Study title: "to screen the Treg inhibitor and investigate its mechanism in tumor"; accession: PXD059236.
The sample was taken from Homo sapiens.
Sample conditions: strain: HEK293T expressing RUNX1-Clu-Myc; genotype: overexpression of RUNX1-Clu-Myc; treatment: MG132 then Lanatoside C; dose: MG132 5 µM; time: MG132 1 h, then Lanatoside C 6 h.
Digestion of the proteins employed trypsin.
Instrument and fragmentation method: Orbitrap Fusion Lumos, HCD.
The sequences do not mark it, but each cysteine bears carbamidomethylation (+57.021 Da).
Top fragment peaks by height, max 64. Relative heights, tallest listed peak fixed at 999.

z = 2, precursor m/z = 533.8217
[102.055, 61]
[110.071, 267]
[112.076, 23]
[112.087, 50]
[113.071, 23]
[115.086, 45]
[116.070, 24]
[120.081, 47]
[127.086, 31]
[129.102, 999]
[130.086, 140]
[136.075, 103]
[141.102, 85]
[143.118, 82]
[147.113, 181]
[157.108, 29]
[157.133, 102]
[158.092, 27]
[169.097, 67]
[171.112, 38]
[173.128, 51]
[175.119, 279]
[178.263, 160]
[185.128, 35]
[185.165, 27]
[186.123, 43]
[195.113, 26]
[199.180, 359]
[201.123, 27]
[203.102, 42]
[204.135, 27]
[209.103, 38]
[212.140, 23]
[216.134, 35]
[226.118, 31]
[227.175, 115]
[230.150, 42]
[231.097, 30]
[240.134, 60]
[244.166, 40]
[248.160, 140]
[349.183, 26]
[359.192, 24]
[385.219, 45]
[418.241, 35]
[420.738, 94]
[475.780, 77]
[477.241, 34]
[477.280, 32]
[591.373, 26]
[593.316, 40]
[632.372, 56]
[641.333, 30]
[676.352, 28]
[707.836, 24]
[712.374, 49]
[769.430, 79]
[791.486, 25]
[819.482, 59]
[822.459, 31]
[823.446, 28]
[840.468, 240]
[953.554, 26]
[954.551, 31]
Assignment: LLAHRVETK (confidence 0.99)
Modifications: none | Formula: C47H83N15O13 | Calculated monoisotopic mass: 1065.6295 Da | Matched intensity: 61% | Bond coverage: 7 of 8 | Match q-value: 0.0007 | Source protein: GTP-binding protein 4 (GTPBP4, Q9BZE4) | Position in protein: 339-347 | Organism: Homo sapiens | Precursor neutral mass: 1065.629 Da | Residues whose order the peaks leave open: V6-E7
Peak annotations:
- Imm-E, 102.055
- Imm-H, 110.071
- Imm-R-NH3, 112.087
- y1-H2O+, 129.102
- y1-NH3+, 130.086
- y1+, 147.113
- a2+, 199.180
- b2+, 227.175
- y2-H2O+, 230.150
- y2+, 248.160
- y3-H2O+, 359.192
- y6++, 385.219
- y7++, 420.738
- y8++, 477.280
- b5+, 591.373
- y5+, 632.372
- y6+, 769.430
- a7+, 791.486
- b7+, 819.482
- y7-H2O+, 822.459
- y7-NH3+, 823.446
- y7+, 840.468
- y8+, 953.554
- y8+ iso1, 954.551